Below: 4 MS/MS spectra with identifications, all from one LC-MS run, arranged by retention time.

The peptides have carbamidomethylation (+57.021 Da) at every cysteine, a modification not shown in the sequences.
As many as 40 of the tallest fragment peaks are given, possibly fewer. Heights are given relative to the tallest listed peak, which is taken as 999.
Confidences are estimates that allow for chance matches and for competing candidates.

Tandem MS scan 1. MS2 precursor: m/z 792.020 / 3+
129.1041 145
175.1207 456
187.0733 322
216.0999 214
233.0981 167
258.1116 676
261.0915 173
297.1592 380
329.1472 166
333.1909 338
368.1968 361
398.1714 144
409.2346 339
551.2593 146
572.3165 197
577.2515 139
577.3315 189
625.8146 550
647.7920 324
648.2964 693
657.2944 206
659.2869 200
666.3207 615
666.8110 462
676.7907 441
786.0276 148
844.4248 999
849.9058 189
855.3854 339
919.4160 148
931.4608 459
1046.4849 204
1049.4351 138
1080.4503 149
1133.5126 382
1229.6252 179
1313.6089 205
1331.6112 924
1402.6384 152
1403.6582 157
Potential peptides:
- DAAASASTPAQAPTSDSPVAEDASR with an M+1 precursor - 85%
- anything else - 15%
Backbone bonds with an ion: 14 of 24 | Species: Homo sapiens | Order not fixed by the main ion series: D1-A2, S5-T8, P9-Q11, P13-T14, P18-V19, E21-D22, A23-S24
Assignments: y1 175.1207 | b2 187.0733 | y4-NH3(2+) 216.0999 | b3 258.1116 | int(PAQ) 297.1592 | b4 329.1472 | y3 333.1909 | int(PAQA) 368.1968 | b5-H2O 398.1714 | y5 577.2515 | y6 648.2964 | b8-H2O 657.2944 | y13(2+) 666.3207 | precursor-NH3(3+) 786.0276 | y8 844.4248 | y17(2+) 849.9058 | y9 931.4608 | y10 1046.4849 | y11 1133.5126 | y13-H2O 1313.6089 | y13 1331.6112 | y14 1402.6384

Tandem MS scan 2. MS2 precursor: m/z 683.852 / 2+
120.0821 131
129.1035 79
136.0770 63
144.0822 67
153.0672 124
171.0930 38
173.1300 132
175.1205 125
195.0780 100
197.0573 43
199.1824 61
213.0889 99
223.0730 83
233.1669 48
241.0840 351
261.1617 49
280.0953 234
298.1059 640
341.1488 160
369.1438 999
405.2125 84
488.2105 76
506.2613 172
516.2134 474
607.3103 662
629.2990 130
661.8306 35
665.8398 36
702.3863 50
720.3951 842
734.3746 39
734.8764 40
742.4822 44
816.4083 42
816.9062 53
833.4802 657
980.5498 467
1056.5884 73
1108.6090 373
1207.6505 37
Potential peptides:
- [+42.0106]-DTGAFLLTTTER - 99%
Backbone bonds with an ion: 8 of 11 | Species: Homo sapiens | Order not fixed by the main ion series: D1-T2, G3-A4, T10-E11
Assignments: imm F 120.0821 | y1 175.1205 | int(FL-CO) 233.1669 | b2-H2O 241.0840 | int(FL) 261.1617 | b3-H2O 298.1059 | b4-H2O 369.1438 | y3 405.2125 | y4 506.2613 | b5-H2O 516.2134 | y5 607.3103 | b6-H2O 629.2990 | y6-H2O 702.3863 | y6 720.3951 | y7 833.4802 | y8 980.5498 | y10 1108.6090

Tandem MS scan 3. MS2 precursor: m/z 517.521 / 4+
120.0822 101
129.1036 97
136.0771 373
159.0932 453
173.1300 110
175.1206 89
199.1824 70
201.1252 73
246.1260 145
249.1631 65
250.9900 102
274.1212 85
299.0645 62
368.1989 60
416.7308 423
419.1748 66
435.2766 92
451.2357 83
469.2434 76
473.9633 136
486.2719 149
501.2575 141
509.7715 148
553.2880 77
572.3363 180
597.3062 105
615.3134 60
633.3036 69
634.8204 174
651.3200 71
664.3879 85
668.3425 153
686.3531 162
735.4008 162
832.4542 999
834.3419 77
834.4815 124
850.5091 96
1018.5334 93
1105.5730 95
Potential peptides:
- EAKGTQALYSWPYHFLR - 99%
Backbone bonds with an ion: 10 of 16 | Species: Homo sapiens | Order not fixed by the main ion series: E1-Q6, F15-L16
Assignments: imm F 120.0822 | imm Y 136.0771 | imm W 159.0932 | y1 175.1206 | int(SW-CO) 246.1260 | int(SW) 274.1212 | y6(2+) 416.7308 | y3 435.2766 | b5-H2O 469.2434 | y7-NH3(2+) 501.2575 | y7(2+) 509.7715 | y8(2+) 553.2880 | y4 572.3363 | b6-H2O 597.3062 | b6 615.3134 | y9(2+) 634.8204 | b7-H2O 668.3425 | b7 686.3531 | y5 735.4008 | y6 832.4542 | y7 1018.5334 | y8 1105.5730

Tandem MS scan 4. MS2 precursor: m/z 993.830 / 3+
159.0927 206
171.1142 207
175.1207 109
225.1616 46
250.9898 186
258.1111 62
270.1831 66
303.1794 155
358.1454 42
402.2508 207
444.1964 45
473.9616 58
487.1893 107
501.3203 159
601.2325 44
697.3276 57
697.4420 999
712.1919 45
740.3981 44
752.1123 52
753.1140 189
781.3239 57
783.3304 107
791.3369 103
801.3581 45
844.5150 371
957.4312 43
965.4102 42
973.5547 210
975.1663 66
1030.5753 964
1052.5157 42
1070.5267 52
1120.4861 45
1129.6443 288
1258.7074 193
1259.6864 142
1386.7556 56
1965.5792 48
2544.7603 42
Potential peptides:
- GLVPMEENSIYSSWQEVGEFPVVVQR - 99%
Backbone bonds with an ion: 13 of 25 | Species: Homo sapiens | Order not fixed by the main ion series: G1-L2, P4-I10, Y11-W14, Q15-E16, P21-V22
Assignments: imm W 159.0927 | b2 171.1142 | y1 175.1207 | int(QE) 258.1111 | b3 270.1831 | y2 303.1794 | int(PME) 358.1454 | y3 402.2508 | int(PMEE) 487.1893 | y4 501.3203 | int(PMEEN) 601.2325 | y6 697.4420 | y7 844.5150 | y8 973.5547 | y9 1030.5753 | b10-H2O 1052.5157 | b10 1070.5267 | y10 1129.6443 | y12 1386.7556

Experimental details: The sample was prepared from Homo sapiens. The proteins had been digested by trypsin. Dissociation method: HCD.